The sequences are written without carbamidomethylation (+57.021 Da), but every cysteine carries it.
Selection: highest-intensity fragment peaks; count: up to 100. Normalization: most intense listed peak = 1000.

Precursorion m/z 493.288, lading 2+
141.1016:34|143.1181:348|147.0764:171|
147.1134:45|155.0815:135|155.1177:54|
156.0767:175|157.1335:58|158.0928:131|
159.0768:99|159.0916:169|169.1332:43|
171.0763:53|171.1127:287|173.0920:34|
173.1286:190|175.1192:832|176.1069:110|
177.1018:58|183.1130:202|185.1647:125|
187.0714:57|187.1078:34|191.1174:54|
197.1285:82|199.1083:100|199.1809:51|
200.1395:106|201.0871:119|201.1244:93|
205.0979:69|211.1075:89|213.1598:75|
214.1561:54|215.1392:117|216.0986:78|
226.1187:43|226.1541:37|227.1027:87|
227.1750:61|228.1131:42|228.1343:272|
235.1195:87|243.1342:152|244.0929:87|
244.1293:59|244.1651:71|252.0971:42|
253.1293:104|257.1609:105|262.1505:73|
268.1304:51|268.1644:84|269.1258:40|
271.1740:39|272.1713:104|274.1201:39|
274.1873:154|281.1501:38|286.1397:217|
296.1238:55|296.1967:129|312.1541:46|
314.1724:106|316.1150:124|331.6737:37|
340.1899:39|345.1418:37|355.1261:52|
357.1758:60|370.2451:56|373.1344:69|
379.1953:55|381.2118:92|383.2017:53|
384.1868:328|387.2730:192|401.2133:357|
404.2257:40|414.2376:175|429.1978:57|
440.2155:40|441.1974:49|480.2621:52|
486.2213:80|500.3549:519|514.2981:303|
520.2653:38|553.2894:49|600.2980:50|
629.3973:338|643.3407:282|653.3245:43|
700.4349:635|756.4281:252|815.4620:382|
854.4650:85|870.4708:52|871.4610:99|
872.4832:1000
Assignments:
y(1) +R	175.1192
y(2) +V	274.1873
y(3) +L	387.2730
y(4) +L	500.3549
y(5) +E	629.3973
y(6) +A	700.4349
y(7) +D	815.4620
y(8) +G	872.4832
b(2) +LG	171.1127
b(3) +D	286.1397
b(4) +A	357.1758
b(5) +E	486.2213
y(1)-NH3	158.0928
y(2)-NH3	257.1609
y(3)-NH3	370.2451
y(8)-H2O	854.4650
b(3)-H2O	268.1304
a(2)	143.1181
int. DA-CO	159.0768
int. AE-CO	173.0920
int. LV-CO	185.1647
int. DA	187.0714
int. LL-CO	199.1809
int. AE	201.0871
int. LV	213.1598
int. EL-CO	215.1392
int. LL	227.1750
int. EL	243.1342
int. GDA	244.0929
int. AEL	314.1724
int. DAE	316.1150
int. GDAE	373.1344
int. DAEL	429.1978
Rank 1: LGDAELLVR
Estimated confidence: very high, 99%
Chemical formula: C43H76N12O14; Backbone bonds with an ion: 8 of 8; Order taken from the database: none

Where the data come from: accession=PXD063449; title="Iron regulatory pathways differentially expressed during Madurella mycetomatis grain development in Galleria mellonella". The origin of the sample is Madurella mycetomatis. Sample conditions: strain: MM55; material: mycelia; treatment: iron limitation; time: 7 days; medium: iron-deplete yeast nitrogen base with glucose and glutamine, pH 6.5; extract: SDS lysate, FASP tryptic digest. Proteins were cut into peptides with trypsin. The instrument in this experiment was Q Exactive; ions were fragmented by HCD.